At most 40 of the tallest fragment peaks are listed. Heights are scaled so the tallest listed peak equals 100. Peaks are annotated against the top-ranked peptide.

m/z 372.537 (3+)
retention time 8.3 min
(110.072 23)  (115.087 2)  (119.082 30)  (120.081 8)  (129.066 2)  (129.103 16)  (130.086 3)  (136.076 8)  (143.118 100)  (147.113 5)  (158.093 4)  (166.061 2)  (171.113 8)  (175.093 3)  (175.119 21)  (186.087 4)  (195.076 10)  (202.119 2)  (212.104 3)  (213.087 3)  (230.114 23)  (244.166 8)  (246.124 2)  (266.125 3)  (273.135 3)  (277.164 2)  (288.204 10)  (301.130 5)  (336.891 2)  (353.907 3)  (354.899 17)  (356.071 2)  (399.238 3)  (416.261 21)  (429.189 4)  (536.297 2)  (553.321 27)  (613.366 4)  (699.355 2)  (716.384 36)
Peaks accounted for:
175.119: y1
288.204: y2
416.261: y3
553.321: y4
277.164: y4++
716.384: y5
171.113: b2
158.093: y1-NH3
399.238: y3-NH3
536.297: y4-NH3
699.355: y5-NH3
143.118: a2
244.166: a3
202.119: int. TQ-CO
212.104: int. TQ-H2O
230.114: int. TQ
266.125: int. HQ
273.135: int. YH-CO
301.130: int. YH
429.189: int. QYH
110.072: immonium H
136.076: immonium Y
Shortlist:
#1 GITQYHQIR, probability 99%
Elemental formula: C49H78N16O14; Intensity explained: 73%; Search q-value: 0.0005

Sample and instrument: The protease here was trypsin. The spectra were recorded on Q Exactive.